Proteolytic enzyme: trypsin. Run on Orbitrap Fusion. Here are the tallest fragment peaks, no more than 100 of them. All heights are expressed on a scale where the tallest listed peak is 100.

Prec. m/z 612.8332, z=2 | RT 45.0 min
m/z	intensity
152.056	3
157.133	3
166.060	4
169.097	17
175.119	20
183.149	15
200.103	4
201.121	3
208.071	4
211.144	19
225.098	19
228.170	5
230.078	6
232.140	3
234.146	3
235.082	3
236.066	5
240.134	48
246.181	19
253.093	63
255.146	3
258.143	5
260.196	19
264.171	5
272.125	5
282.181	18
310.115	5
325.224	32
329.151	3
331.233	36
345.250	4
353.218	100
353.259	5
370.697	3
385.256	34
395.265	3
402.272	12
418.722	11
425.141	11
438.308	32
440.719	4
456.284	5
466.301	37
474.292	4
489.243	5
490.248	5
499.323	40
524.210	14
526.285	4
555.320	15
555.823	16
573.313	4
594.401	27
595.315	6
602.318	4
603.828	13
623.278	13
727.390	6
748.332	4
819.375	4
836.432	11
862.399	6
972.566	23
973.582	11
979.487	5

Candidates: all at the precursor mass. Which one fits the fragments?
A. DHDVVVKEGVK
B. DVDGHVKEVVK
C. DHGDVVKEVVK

Answer: C, DHGDVVKEVVK. Matched ions (b and y): 6 for A, 9 for B and 12 for C.

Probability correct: 99%
Peak annotations:
ion	m/z
y(2)	246.181
y(3)	345.250
y(4)	474.292
y(9)	972.566
y(10)^2+	555.320
b(2)	253.093
b(3)	310.115
b(4)	425.141
b(5)	524.210
b(6)	623.278
b(9)	979.487
b(9)^2+	490.248
y(2)-H2O	228.170
y(4)-H2O	456.284
b(2)-H2O	235.082
b(8)-H2O	862.399
a(2)	225.098
parent-H2O^2+	603.828
internal GDV	272.125
y(10)^2+ M+1	555.823